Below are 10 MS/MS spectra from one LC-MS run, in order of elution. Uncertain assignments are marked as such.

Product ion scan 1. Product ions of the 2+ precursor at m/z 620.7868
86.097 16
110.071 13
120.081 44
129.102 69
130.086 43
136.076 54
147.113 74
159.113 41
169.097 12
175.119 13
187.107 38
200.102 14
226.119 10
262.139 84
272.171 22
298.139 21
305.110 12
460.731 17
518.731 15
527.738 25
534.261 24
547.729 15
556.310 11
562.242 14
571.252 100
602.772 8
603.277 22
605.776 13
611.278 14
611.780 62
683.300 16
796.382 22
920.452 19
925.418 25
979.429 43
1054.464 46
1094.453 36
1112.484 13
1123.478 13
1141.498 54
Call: VSEELQAAEDK with a sodium ion in place of a proton (+21.982 Da) (unlocalised) [90%]
What each peak is: y10++ at 571.25, y2+ at 262.14, y1+ at 147.11, y1-H2O+ at 129.10, precursor-H2O++ at 611.78, y10+ at 1141.50, y9+ at 1054.46, y1-NH3+ at 130.09, b9+ at 979.43, a2+ at 159.11, b2+ at 187.11, b10+ at 1094.45, y9++ at 527.74, y8+ at 925.42, y7+ at 796.38, b3-H2O+ at 298.14, y6+ at 683.30, immonium L/I at 86.10, y9-H2O++ at 518.73, int(QA) at 200.10, y10-H2O++ at 562.24, y10-H2O+ at 1123.48, b2-H2O+ at 169.10

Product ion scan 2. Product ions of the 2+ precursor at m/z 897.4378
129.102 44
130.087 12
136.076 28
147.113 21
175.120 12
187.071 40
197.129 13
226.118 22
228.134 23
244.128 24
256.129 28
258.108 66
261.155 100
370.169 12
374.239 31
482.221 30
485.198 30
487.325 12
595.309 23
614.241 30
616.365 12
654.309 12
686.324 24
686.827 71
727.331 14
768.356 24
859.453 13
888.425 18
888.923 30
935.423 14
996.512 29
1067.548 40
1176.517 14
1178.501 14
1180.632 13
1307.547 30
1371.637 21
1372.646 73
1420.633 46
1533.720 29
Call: [Formyl]-NLNDEIAHQDELINK [90%]
What each peak is: y2+ at 261.16, b12+ at 1420.63, y1-H2O+ at 129.10, y9+ at 1067.55, y3+ at 374.24, b11+ at 1307.55, b4+ at 485.20, b5+ at 614.24, precursor-NH3++ at 888.92, y8+ at 996.51, b13+ at 1533.72, b2+ at 256.13, y2-NH3+ at 244.13, a2+ at 228.13, y1+ at 147.11, precursor-H2O++ at 888.43, b10+ at 1178.50, b8+ at 935.42, b6+ at 727.33, y10+ at 1180.63, y7+ at 859.45, b3+ at 370.17, y4+ at 487.33, y5+ at 616.37, y1-NH3+ at 130.09

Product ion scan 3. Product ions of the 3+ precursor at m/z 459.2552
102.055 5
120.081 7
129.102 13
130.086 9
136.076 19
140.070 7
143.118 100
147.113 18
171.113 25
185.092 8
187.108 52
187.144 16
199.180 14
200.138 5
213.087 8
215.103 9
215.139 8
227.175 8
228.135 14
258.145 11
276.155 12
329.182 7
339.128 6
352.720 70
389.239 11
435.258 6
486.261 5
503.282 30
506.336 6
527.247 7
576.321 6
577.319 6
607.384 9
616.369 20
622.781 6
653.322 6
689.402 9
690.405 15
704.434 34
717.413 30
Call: GIETSGLTLNLEK via the M+1 peak [99%]
What each peak is: a2+ at 143.12, y6+ at 717.41, y4+ at 503.28, b2+ at 171.11, y5+ at 616.37, y1+ at 147.11, int(LT-CO) at 187.14, int(LN) at 228.14, y1-H2O+ at 129.10, y2+ at 276.16, y3+ at 389.24, y2-H2O+ at 258.15, y1-NH3+ at 130.09, int(LT) at 215.14, int(TLN) at 329.18, b6-H2O+ at 527.25, y8-H2O++ at 435.26, immonium E at 102.06, int(LN-CO) at 200.14

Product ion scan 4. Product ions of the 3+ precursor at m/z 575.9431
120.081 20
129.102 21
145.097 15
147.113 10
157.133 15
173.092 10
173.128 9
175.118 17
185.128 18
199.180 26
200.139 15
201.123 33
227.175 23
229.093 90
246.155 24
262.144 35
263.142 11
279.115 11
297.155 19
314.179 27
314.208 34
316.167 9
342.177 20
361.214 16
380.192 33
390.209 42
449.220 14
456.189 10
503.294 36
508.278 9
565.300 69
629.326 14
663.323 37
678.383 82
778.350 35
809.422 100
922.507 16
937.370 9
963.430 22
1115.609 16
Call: LAMFVAEGGADC[Carbamidomethyl]LQSR via the M+1 peak [99%]
What each peak is: y3+ at 390.21, y5+ at 663.32, y4+ at 503.29, y6+ at 778.35, y9+ at 963.43, immonium F at 120.08, b2+ at 185.13, y1+ at 175.12, a2+ at 157.13, int(AMFV) at 449.22, b3+ at 316.17

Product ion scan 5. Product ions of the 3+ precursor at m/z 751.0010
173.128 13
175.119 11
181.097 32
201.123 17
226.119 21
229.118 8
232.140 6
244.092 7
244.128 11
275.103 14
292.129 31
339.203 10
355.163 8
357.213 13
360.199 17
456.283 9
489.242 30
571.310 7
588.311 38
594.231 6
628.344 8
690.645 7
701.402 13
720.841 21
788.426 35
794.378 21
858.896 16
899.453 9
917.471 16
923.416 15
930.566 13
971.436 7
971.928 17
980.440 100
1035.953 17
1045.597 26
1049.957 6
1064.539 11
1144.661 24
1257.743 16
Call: YQNEEFPQEFESLVEQGR with a sodium ion in place of a proton (+21.982 Da); the site is not settled [90%]
What each peak is: y16++ at 980.44, y5+ at 588.31, y7+ at 788.43, b2+ at 292.13, y4+ at 489.24, y13++ at 794.38, y12++ at 720.84, int(PQ) at 226.12, y17-NH3++ at 1035.95, y3+ at 360.20, int(SL) at 201.12, y16-NH3++ at 971.93, y14++ at 858.90, y8+ at 917.47, y15++ at 923.42, b2-NH3+ at 275.10, int(SL-CO) at 173.13, y1+ at 175.12, y9+ at 1064.54, y8-H2O+ at 899.45, int(VE) at 229.12, y16-H2O++ at 971.44, int(NE) at 244.09, y2+ at 232.14

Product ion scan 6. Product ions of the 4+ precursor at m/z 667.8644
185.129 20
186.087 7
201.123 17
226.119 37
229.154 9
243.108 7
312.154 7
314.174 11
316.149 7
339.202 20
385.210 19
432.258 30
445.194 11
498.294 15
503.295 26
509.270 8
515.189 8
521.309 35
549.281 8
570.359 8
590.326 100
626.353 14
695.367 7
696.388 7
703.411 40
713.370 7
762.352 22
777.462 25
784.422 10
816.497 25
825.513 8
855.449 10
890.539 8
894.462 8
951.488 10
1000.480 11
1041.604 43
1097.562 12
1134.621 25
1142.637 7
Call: LAEALQSAANQVESLTPQLISAGSIR via the M+1 peak [99%]
What each peak is: y6+ at 590.33, y10+ at 1041.60, y7+ at 703.41, int(PQ) at 226.12, y10++ at 521.31, y4+ at 432.26, y5+ at 503.30, y8+ at 816.50, int(PQL) at 339.20, b2+ at 185.13, b4+ at 385.21, int(SL) at 201.12, b5+ at 498.29, b6+ at 626.35, b11+ at 1097.56, b3+ at 314.17, b8+ at 784.42, b10-H2O+ at 951.49, int(NQ) at 243.11, int(VES) at 316.15, b7-H2O+ at 695.37, int(AN) at 186.09

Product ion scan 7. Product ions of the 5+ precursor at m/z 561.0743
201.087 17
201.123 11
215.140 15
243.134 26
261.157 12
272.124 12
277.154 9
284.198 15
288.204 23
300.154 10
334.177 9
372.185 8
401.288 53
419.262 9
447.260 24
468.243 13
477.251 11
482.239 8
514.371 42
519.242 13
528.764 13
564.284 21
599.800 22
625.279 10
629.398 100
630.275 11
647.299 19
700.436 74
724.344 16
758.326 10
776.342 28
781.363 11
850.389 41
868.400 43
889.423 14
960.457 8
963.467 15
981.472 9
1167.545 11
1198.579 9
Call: LEAEKDELQAALEEAEAALEQEENK via the M+1 peak [90%]
What each peak is: y6+ at 776.34, b2+ at 243.13, b11++ at 599.80, b10++ at 564.28, y5+ at 647.30, a2+ at 215.14, y7+ at 889.42, b9++ at 528.76, y4+ at 519.24, y2+ at 261.16, int(AEA) at 272.12, y5-NH3+ at 630.28, y6-H2O+ at 758.33, b5-H2O++ at 277.15, y8+ at 960.46, y3-H2O+ at 372.19

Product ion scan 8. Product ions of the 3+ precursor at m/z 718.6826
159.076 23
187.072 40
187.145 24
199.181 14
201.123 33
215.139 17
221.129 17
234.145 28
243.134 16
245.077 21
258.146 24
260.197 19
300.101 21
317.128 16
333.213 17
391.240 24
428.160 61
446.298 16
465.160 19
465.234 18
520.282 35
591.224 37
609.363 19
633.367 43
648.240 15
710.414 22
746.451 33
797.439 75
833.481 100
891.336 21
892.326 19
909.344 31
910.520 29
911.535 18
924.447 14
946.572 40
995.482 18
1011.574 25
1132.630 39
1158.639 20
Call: QM[Carbamidomethyl]QYGEDLGELSLIEMLK [15%]; or [Carbamidomethyl]-QMQYGEDLGELSLIEMLK [15%]
Localization is not certain.
What each peak is under the best match: y7+ at 833.48, b3-NH3+ at 428.16, y5+ at 633.37, int(GE) at 187.07, y8+ at 946.57, y10+ at 1132.63, b4-NH3+ at 591.22, y4+ at 520.28, y6+ at 746.45, int(LS) at 201.12, b7+ at 909.34, y3+ at 391.24, int(GE-CO) at 159.08, int(ED) at 245.08, b7-H2O+ at 891.34, b2-NH3+ at 300.10, y2+ at 260.20, int(YGED) at 465.16, b7-NH3+ at 892.33, int(EL-CO) at 215.14, int(EL) at 243.13, b2+ at 317.13, b5-NH3+ at 648.24

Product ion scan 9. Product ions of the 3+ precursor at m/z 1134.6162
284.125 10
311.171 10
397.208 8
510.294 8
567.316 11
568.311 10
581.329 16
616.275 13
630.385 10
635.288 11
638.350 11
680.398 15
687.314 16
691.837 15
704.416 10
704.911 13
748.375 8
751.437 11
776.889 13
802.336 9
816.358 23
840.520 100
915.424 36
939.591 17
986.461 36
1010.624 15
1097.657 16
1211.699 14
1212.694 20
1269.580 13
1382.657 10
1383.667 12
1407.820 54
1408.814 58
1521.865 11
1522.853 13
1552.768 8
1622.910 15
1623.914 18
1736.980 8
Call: ALAEC[Carbamidomethyl]AAEVAPDALIGIITN[Deamidated]PVNSAVPIAAEVLK [55%]; or ALAEC[Carbamidomethyl]AAEVAPDALIGIITNPVNSAVPIAAEVLK via the M+1 peak [30%]; or ALAEC[Carbamidomethyl]AAEVAPDALIGIITNPVN[Deamidated]SAVPIAAEVLK [10%]
What each peak is under the best match: y8+ at 840.52, y14+ isotope at 1408.81, y14+ at 1407.82, b9+ at 915.42, b10+ at 986.46, b8+ at 816.36, y12+ isotope at 1212.69, y9+ at 939.59, int(PIAAEV) at 581.33, b7+ at 687.31, y11+ at 1097.66, y10+ at 1010.62, y12+ at 1211.70, y15+ at 1522.85, b6+ at 616.28, b13+ at 1269.58, b14+ isotope at 1383.67, int(PDALIG) at 567.32, y6+ at 630.39, y14++ at 704.42, int(APD) at 284.13, int(PVN) at 311.17, b14+ at 1382.66, int(PVNSAV) at 568.31, y17+ at 1736.98, int(EVAP) at 397.21, b16+ at 1552.77, int(PDALI) at 510.29

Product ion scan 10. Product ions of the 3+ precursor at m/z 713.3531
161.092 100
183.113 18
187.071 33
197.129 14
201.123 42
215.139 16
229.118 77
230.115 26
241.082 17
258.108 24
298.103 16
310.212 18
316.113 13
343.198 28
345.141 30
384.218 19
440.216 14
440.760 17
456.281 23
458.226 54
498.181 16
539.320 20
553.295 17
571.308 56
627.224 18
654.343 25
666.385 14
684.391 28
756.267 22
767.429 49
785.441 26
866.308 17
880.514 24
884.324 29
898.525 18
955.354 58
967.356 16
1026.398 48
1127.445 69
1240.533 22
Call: IDTGALITLLTAAQEEEGEAA with a sodium ion in place of a proton (+21.982 Da) (unlocalised) [90%]
What each peak is: y2+ at 161.09, b2+ at 229.12, y11+ at 1127.45, y9+ at 955.35, b6+ at 571.31, b5+ at 458.23, b8-H2O+ at 767.43, y10+ at 1026.40, a2+ at 201.12, int(EG) at 187.07, int(DTGA) at 345.14, y8+ at 884.32, int(TGAL) at 343.20, b7+ at 684.39, b8+ at 785.44, int(TGA) at 230.12, int(QE) at 258.11, b9-H2O+ at 880.51, y12+ at 1240.53, y7+ at 756.27, y6+ at 627.22, b9+ at 898.53, y8-H2O+ at 866.31, b6-H2O+ at 553.30, y5+ at 498.18, int(EEG-H2O) at 298.10, int(IT) at 215.14, b5-H2O+ at 440.22, int(IT-H2O) at 197.13, b7-H2O+ at 666.39, int(EEG) at 316.11

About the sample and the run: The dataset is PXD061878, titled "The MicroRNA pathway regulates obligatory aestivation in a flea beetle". In terms of species, the sample is from Psylliodes chrysocephalus. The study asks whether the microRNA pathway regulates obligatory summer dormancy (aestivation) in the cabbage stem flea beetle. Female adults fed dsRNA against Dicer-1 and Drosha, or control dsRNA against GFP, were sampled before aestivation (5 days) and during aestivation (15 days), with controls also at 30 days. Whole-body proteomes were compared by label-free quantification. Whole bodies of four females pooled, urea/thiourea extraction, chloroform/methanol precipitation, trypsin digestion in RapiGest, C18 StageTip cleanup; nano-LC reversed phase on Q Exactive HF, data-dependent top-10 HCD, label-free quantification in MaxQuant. The proteins underwent trypsin digestion. The data were collected using HCD fragmentation.